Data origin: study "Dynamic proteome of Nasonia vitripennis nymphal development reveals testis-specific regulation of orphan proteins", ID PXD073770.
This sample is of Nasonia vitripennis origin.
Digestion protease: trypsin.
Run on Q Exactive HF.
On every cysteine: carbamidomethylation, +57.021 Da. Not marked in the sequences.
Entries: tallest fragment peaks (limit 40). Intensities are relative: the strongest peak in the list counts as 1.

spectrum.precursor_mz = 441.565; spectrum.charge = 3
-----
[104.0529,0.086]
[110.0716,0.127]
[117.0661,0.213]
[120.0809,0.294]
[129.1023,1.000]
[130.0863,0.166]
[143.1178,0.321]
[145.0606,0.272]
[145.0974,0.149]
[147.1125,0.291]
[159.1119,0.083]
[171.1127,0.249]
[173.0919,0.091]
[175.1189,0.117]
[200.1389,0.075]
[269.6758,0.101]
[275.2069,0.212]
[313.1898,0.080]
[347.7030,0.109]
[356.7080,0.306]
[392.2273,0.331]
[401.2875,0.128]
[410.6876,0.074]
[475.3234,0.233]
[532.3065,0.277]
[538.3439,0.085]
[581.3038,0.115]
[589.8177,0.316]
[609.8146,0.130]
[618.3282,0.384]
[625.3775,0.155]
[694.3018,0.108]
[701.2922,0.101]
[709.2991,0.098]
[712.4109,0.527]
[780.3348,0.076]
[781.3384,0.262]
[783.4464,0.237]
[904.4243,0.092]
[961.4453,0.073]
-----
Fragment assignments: y1 +K = 147.1125, y2 +K = 275.2069, y4 +SI = 475.3234, y9^2+ = 532.3065, y10^2+ +D = 589.8177, y11^2+ +G = 618.3282, b2 +SG = 145.0606, b7 = 701.2922, y1-18 = 129.1023, y1-17 = 130.0863, y10-17^2+ = 581.3038, y11-17^2+ = 609.8146, a2 = 117.0661, imm. F = 120.0809
Match: SGDGRNNFSIKK, probability 0.99
Molecular formula: C55H91N19O19
Monoisotopic mass: 1321.6739 Da
Share of listed intensity explained: 49%
Protein match: Uncharacterized protein (100117585, A0A7M7G3Y8)
Protein positions: 165-176
Precursor neutral mass: 1321.673 Da
Residues the ladder does not order: G4-N7, S9-I10
Apparently also in the isolation window: VASSHIIR (2+), giving b2 = 171.1127, y1 = 175.1189, y3 = 401.2875, y4 = 538.3439, y5 = 625.3775, y6 = 712.4109, y7 = 783.4464